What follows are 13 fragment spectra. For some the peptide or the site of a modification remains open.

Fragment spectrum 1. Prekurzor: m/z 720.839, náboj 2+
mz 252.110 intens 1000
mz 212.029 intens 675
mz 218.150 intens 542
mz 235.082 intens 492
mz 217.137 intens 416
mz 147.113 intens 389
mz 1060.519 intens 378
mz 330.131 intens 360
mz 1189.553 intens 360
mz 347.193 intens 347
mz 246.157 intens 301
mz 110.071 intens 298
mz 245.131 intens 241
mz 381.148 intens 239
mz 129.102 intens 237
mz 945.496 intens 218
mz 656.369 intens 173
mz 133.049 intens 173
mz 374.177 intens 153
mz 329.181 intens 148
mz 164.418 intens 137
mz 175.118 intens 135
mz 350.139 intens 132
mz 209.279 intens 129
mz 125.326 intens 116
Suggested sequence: NHEDE(+14.02)GKLEEAR
Assignment confidence: doubtful, 15%
Other possibilities: NHEDEGKLEE(+14.02)AR - doubtful, 10%; NHEDEGKLE(+14.02)EAR - doubtful, 10%; other - leaning, 65%
Peak identities (top candidate): 110.071 -> Imm-H; 175.118 -> y1; 235.082 -> b2-NH3; 246.157 -> y2; 252.110 -> b2; 329.181 -> int. E(+14.02)GK; 330.131 -> int. EEA; 381.148 -> b3; 945.496 -> y8; 1060.519 -> y9; 1189.553 -> y10

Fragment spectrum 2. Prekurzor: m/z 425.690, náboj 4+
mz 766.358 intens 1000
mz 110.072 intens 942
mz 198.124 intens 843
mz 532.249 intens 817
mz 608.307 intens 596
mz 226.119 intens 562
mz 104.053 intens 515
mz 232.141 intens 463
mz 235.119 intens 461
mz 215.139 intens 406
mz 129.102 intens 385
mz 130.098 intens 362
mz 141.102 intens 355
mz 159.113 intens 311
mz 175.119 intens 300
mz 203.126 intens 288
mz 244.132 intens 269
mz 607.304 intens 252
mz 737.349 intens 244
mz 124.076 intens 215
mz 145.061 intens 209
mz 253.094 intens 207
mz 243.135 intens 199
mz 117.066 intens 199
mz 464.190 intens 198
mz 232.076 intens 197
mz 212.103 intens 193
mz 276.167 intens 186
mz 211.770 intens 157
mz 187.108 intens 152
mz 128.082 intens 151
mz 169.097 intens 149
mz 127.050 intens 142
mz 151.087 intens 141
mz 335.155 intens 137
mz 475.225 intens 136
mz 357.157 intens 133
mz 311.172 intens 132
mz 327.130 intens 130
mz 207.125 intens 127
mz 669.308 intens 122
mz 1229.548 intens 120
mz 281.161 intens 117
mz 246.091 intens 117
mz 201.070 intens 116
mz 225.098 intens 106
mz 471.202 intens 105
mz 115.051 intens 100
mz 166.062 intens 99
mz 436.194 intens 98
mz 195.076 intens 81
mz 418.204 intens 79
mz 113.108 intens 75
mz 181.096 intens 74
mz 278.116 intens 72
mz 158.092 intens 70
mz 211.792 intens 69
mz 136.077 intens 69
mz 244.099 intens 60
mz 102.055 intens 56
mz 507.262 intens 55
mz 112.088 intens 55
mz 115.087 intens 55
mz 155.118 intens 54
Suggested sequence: unidentified

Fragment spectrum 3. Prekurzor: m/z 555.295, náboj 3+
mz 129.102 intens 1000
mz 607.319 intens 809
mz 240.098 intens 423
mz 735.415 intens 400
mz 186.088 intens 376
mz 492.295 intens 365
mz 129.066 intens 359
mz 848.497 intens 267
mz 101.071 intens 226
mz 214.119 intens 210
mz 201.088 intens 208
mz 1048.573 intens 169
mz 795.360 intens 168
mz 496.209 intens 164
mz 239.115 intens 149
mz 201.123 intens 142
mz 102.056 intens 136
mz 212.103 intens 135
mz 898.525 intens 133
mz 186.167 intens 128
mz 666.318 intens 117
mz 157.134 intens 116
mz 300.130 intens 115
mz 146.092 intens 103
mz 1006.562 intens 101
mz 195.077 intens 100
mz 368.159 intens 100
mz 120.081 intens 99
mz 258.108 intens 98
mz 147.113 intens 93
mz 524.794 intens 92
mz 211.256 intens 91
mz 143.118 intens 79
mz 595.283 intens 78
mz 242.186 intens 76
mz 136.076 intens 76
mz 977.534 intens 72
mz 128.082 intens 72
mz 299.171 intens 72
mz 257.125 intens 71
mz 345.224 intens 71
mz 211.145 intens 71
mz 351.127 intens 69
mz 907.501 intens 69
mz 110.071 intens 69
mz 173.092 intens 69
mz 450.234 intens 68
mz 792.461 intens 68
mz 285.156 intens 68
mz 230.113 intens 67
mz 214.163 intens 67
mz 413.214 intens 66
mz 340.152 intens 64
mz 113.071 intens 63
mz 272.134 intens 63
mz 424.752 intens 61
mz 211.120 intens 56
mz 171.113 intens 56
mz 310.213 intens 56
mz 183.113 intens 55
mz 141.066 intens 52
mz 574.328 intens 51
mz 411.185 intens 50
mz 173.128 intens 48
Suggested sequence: QQQEVAELKDFVAR as its M+3 isotope
Assignment confidence: confident, 99%
Theoretical neutral mass: 1659.8580 Da; Bonds covered: 9 of 13; Protein match: Uncharacterized ABC transporter ATP-binding protein YfmM (yfmM, O34512); Location: 265-278; Organism: Bacillus subtilis; Residues the ladder does not order: Q3-E4, V12-R14
Peak identities: 101.071 -> a1; 102.056 -> Imm-E; 120.081 -> Imm-F; 143.118 -> int. VA-CO; 171.113 -> int. VA; 173.092 -> int. AE-CO; 201.088 -> int. AE; 230.113 -> int. QE-CO; 239.115 -> b2-H2O; 240.098 -> b2-NH3; 242.186 -> int. LK; 257.125 -> b2; 258.108 -> int. QE; 345.224 -> y3; 368.159 -> b3-NH3; 424.752 -> y7^2; 492.295 -> y4; 496.209 -> b4-H2O; 524.794 -> y9^2; 574.328 -> y10^2; 595.283 -> b5-H2O; 607.319 -> y5; 666.318 -> b6-H2O; 735.415 -> y6; 795.360 -> b7-H2O; 848.497 -> y7; 977.534 -> y8; 1048.573 -> y9

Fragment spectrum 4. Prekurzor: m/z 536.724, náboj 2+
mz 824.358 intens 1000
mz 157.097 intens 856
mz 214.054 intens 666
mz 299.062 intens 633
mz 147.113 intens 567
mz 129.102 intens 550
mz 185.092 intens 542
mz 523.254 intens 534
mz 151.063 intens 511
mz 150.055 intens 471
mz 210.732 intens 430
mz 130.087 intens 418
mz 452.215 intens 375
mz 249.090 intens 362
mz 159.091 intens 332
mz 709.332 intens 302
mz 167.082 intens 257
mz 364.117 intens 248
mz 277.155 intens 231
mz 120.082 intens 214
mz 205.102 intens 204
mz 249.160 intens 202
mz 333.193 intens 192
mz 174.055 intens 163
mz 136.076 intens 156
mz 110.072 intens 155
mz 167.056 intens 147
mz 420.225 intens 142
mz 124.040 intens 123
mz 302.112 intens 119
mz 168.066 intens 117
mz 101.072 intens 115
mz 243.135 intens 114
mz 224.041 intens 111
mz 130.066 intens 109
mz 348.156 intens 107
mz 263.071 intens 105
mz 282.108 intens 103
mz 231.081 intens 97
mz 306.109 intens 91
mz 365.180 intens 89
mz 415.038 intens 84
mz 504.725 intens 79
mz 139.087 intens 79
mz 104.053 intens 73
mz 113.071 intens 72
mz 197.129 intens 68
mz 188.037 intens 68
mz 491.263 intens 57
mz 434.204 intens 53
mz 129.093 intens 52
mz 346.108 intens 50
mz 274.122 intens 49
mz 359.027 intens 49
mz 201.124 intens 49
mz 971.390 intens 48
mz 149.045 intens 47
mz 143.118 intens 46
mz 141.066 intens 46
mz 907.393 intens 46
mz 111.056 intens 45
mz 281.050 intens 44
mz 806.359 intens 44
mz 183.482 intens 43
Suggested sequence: TM(+15.99)DWASW(+31.99)K
Assignment confidence: leaning, 80%
Other possibilities: TM(+15.99)DW(+31.99)ASWK - doubtful, 5%; other - doubtful, 15%
Protein match: Coproheme decarboxylase (chdC, P39645); Location: 25-32; Organism: Bacillus subtilis
Peak identities (top candidate): 104.053 -> Imm-M; 129.102 -> y1-H2O; 130.087 -> y1-NH3; 147.113 -> y1; 159.091 -> Imm-W; 185.092 -> b2-CH4SO; 231.081 -> b2-H2O; 249.090 -> b2; 346.108 -> b3-H2O; 348.156 -> y2-NH3; 364.117 -> b3; 365.180 -> y2; 434.204 -> y3-H2O; 452.215 -> y3; 504.725 -> p-CH4SO^2; 523.254 -> y4; 709.332 -> y5; 824.358 -> y6; 907.393 -> y7-CH4SO; 971.390 -> y7

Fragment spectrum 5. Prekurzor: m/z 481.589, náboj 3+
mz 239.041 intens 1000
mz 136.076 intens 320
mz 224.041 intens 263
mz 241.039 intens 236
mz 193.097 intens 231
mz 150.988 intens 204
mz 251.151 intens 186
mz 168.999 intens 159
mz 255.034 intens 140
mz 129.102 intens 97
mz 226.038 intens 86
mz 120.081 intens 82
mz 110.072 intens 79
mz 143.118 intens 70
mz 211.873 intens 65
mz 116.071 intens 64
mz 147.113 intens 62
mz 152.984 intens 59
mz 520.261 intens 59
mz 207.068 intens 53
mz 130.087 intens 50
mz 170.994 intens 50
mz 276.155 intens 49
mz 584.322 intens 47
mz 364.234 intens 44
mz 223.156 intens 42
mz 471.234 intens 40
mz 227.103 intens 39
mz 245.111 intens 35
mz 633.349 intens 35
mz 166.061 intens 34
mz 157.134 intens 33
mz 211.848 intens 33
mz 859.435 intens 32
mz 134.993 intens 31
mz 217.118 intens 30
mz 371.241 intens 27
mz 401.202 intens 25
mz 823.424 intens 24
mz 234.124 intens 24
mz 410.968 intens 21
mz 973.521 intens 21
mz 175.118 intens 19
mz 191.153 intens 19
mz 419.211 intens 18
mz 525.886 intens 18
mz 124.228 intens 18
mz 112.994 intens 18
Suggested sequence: GYLHLPELTE(+14.02)EK
Assignment confidence: leaning, 70%
Other possibilities: other - doubtful, 30%
Peak identities: 110.072 -> Imm-H; 129.102 -> y1-H2O; 130.087 -> y1-NH3; 136.076 -> Imm-Y; 147.113 -> y1; 193.097 -> a2; 276.155 -> y2; 364.234 -> int. LHL; 401.202 -> y3-H2O; 419.211 -> y3; 471.234 -> b4; 520.261 -> y4; 584.322 -> b5; 633.349 -> y5; 859.435 -> y7

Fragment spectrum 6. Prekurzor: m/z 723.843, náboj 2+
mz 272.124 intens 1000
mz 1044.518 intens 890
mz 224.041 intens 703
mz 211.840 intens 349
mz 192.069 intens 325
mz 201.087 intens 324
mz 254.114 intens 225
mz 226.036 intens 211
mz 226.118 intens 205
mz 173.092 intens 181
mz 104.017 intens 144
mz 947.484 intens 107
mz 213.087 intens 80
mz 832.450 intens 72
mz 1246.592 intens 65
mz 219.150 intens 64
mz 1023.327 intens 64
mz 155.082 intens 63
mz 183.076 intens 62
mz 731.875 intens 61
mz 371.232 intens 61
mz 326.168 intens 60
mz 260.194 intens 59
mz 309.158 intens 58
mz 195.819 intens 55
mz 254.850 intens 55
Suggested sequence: EAAMPDLTDDQLK
Assignment confidence: confident, 99%
Theoretical neutral mass: 1445.6708 Da; Bonds covered: 6 of 12; Protein match: Pyruvate dehydrogenase E1 component subunit alpha (pdhA, P21881); Location: 38-50; Organism: Bacillus subtilis; Residues the ladder does not order: E1-A2, L7-Q11, L12-K13
Peak identities: 173.092 -> a2; 183.076 -> b2-H2O; 201.087 -> b2; 213.087 -> int. PD; 254.114 -> b3-H2O; 260.194 -> y2; 272.124 -> b3; 371.232 -> y3-NH3; 832.450 -> y7; 947.484 -> y8; 1044.518 -> y9; 1246.592 -> y11

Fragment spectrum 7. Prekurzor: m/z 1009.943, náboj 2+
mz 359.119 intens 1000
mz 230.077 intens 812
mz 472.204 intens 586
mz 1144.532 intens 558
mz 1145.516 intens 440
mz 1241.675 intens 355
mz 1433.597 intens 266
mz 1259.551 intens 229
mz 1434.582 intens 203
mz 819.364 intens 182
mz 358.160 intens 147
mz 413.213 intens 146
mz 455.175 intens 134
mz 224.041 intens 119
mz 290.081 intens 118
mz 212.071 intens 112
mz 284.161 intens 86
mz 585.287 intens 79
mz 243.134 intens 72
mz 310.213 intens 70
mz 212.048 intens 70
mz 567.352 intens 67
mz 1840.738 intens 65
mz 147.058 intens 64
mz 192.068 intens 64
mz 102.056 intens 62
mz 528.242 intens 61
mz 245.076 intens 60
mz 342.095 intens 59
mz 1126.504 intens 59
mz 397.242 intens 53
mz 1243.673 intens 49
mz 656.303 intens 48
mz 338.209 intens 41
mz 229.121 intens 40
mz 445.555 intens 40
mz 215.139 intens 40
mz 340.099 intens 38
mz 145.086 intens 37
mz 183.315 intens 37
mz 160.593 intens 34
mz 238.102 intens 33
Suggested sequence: NDELLC[+71.0371]DPEVYQDHEK as its M+1 isotope
Assignment confidence: fairly confident, 90%
Protein match: Putative ATP-binding protein YdiF (ydiF, O05519); Location: 597-612; Organism: Bacillus subtilis
Peak identities: 102.056 -> Imm-E; 215.139 -> int. EL-CO; 230.077 -> b2; 243.134 -> int. EL; 245.076 -> int. DE; 290.081 -> int. C[+71.0371]D; 342.095 -> b3-NH3; 358.160 -> int. DEL; 359.119 -> b3; 413.213 -> y3; 455.175 -> b4-NH3; 472.204 -> b4; 528.242 -> y4; 585.287 -> b5; 656.303 -> y5; 819.364 -> y6; 1144.532 -> y9; 1259.551 -> y10; 1433.597 -> y11

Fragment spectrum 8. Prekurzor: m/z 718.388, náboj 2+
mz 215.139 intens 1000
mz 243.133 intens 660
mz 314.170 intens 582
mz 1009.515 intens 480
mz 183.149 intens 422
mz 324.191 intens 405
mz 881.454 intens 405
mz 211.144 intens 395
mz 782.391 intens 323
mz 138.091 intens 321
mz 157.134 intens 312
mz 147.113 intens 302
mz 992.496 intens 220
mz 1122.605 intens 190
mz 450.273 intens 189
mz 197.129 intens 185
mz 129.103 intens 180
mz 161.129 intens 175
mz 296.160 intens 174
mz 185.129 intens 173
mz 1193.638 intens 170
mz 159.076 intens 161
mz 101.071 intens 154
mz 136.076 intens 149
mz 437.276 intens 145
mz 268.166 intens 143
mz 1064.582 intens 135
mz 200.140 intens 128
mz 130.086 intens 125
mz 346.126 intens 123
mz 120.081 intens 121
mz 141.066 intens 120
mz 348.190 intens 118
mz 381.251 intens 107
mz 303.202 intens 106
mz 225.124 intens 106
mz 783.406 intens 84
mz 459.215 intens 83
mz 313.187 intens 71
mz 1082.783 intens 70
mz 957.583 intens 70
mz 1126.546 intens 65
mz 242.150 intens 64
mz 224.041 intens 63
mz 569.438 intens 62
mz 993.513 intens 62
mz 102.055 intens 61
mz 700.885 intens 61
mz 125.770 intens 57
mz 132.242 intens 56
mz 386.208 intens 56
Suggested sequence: not identified

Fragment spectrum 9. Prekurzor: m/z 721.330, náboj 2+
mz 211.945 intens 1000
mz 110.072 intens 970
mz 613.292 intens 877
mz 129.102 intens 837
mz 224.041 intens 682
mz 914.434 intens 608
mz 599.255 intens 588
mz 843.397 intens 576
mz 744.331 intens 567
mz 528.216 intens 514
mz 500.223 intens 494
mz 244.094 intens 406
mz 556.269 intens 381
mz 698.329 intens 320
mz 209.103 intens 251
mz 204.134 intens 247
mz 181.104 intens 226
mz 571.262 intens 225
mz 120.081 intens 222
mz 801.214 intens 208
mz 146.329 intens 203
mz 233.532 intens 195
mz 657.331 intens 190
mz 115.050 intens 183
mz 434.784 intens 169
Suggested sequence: GGEFHAVMGPN(-17.03)GTGK
Assignment confidence: leaning, 70%
Other possibilities: other - doubtful, 30%
Peak identities: 110.072 -> Imm-H; 115.050 -> b2; 120.081 -> Imm-F; 129.102 -> y1-H2O; 204.134 -> y2; 209.103 -> int. HA; 244.094 -> b3; 500.223 -> a5; 528.216 -> b5; 556.269 -> y6; 571.262 -> a6; 599.255 -> b6; 613.292 -> y7; 698.329 -> b7; 744.331 -> y8; 843.397 -> y9; 914.434 -> y10

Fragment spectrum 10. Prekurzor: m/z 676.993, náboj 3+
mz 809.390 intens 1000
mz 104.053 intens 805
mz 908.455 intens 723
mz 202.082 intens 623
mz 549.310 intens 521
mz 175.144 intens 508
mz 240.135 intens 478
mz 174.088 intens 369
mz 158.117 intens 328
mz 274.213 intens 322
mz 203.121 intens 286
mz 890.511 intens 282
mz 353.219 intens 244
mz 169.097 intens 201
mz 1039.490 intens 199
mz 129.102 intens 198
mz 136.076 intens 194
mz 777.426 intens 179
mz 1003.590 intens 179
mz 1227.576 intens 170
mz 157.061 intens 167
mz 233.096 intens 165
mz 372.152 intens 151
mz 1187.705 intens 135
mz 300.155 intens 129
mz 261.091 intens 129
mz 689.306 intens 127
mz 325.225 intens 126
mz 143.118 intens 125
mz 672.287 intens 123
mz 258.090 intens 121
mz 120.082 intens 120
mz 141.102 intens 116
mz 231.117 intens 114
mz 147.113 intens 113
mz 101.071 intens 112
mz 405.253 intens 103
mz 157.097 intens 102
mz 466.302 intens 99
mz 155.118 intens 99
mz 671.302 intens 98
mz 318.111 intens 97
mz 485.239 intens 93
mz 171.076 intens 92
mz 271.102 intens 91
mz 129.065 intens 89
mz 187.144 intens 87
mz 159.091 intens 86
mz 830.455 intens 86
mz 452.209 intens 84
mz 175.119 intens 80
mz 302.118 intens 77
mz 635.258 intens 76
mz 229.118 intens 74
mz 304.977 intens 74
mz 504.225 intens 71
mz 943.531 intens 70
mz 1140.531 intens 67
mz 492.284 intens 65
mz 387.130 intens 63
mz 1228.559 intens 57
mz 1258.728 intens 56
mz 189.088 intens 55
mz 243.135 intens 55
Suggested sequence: no confident match

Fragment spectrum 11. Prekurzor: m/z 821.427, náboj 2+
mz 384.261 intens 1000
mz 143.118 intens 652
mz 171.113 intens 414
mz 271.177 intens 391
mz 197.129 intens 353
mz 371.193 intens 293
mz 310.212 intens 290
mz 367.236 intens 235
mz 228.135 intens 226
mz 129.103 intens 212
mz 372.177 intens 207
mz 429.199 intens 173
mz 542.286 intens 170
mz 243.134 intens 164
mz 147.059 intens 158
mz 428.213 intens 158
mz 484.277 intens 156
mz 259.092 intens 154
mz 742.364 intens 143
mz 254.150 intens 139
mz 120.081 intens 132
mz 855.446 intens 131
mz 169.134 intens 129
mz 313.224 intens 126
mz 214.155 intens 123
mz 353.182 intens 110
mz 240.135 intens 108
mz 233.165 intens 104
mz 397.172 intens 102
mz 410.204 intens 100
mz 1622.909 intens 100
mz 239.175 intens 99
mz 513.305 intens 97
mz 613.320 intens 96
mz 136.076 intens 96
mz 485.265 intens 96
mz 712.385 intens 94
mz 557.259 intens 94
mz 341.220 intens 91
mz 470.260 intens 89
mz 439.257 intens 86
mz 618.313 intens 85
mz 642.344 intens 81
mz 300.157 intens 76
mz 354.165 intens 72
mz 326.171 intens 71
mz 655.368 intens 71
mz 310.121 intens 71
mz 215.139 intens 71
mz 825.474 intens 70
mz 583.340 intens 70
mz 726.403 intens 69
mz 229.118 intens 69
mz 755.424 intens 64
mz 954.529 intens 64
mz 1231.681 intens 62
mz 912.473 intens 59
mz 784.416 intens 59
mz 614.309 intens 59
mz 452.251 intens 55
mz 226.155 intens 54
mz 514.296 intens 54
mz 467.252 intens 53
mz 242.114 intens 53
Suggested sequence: unknown

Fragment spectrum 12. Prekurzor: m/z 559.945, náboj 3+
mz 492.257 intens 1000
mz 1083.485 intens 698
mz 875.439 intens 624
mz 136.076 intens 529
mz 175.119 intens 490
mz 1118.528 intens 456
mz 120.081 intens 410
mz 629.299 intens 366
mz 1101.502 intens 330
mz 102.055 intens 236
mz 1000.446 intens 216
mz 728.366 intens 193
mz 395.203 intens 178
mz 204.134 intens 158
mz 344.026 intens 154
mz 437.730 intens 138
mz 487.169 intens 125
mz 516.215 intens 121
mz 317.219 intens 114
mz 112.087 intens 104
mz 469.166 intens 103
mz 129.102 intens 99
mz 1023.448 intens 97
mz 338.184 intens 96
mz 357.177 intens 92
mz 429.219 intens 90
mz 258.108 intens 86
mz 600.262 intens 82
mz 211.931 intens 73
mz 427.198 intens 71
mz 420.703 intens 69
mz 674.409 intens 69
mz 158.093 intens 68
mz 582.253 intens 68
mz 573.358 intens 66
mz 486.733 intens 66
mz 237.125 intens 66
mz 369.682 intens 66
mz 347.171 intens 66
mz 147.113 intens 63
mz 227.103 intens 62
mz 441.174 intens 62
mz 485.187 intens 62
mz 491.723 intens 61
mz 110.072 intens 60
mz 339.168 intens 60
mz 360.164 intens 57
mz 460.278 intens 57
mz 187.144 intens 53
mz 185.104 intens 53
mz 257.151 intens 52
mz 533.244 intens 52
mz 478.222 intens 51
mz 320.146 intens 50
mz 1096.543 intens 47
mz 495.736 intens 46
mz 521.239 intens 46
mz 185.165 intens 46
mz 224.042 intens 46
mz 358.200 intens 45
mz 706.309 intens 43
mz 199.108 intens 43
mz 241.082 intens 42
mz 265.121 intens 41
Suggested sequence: QEVPEEEYTIE(+14.02)LGK
Assignment confidence: tentative, 40%
Other possibilities: other - tentative, 60%
Peak identities: 102.055 -> Imm-E; 129.102 -> y1-H2O; 136.076 -> Imm-Y; 147.113 -> y1; 204.134 -> y2; 241.082 -> b2-NH3; 258.108 -> b2; 317.219 -> y3; 339.168 -> b3-H2O; 357.177 -> b3; 460.278 -> y4; 573.358 -> y5; 674.409 -> y6

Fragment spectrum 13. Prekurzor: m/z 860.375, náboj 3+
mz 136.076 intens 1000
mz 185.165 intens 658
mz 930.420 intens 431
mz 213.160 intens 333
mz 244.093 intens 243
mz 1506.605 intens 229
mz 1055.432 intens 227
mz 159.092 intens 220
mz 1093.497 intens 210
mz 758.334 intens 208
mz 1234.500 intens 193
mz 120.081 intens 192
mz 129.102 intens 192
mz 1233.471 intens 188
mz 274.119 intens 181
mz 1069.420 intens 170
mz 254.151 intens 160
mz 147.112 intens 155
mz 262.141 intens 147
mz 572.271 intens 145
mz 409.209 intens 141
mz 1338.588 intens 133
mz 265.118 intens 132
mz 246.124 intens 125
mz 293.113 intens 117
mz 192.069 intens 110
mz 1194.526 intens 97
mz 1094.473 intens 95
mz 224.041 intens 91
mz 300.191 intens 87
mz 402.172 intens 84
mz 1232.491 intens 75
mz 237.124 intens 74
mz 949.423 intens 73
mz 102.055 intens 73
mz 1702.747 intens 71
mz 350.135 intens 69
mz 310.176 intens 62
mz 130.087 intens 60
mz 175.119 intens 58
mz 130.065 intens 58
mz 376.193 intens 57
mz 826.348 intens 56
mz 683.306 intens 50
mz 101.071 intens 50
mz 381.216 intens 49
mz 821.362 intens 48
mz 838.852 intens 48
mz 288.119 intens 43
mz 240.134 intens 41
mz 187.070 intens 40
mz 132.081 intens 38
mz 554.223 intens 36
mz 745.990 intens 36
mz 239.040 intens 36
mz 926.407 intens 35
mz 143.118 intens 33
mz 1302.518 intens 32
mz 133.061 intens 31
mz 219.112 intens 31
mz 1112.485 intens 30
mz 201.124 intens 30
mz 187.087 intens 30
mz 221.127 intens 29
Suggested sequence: EKGE(+14.02)TFDQYEGSTYATGEYFDK
Assignment confidence: tentative, 40%
Other possibilities: E(+14.02)KGETFDQYEGSTYATGEYFDK - doubtful, 25%; EKGETFD(+14.02)QYEGSTYATGEYFDK - doubtful, 20%; other - doubtful, 15%
Protein match: Ribonucleoside-diphosphate reductase subunit alpha (nrdE, P50620); Location: 509-530; Organism: Bacillus subtilis
Peak identities (top candidate): 101.071 -> Imm-Q; 102.055 -> a1; 120.081 -> Imm-F; 129.102 -> y1-H2O; 130.087 -> y1-NH3; 136.076 -> Imm-Y; 147.112 -> y1; 187.070 -> int. EG; 237.124 -> int. TY-CO; 240.134 -> b2-H2O; 244.093 -> int. DQ; 262.141 -> y2; 265.118 -> int. TY; 288.119 -> int. TGE; 293.113 -> int. YE; 350.135 -> int. YEG; 409.209 -> y3; 554.223 -> int. FDQY; 572.271 -> y4; 683.306 -> y5-H2O; 758.334 -> y6; 821.362 -> b7; 930.420 -> y8; 949.423 -> b8; 1093.497 -> y9; 1094.473 -> b9-H2O; 1112.485 -> b9; 1194.526 -> y10; 1338.588 -> y12; 1702.747 -> b15-H2O

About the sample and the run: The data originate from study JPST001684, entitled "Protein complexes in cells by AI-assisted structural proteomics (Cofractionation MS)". The biological source of the sample is Bacillus subtilis subsp. subtilis str. 168. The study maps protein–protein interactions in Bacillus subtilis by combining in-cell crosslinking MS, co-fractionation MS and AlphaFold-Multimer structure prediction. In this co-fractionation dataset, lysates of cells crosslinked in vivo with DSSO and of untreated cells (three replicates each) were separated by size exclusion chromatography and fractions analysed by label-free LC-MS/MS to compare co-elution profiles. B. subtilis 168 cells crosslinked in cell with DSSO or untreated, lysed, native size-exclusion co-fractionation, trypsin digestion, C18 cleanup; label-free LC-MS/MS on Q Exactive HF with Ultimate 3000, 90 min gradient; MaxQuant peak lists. The proteins were cleaved with trypsin.